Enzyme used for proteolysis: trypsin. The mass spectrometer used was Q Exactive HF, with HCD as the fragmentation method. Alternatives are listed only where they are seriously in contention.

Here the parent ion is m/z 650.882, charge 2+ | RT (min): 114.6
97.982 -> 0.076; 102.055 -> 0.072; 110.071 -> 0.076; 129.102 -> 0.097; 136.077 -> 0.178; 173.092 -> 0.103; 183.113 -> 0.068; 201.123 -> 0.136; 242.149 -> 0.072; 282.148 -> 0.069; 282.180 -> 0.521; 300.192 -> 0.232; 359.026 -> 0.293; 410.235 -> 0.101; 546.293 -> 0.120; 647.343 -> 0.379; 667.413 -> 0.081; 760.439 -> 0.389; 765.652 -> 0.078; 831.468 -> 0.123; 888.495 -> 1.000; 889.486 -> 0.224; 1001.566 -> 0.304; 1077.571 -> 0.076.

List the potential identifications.
LSVLGAITSVQGR
Assignment confidence: almost certain

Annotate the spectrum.
183.113 [b2-H2O], 201.123 [b2], 242.149 [int. LGA], 282.180 [b3-H2O], 300.192 [b3], 546.293 [y5], 647.343 [y6], 760.439 [y7], 831.468 [y8], 888.495 [y9], 1001.566 [y10]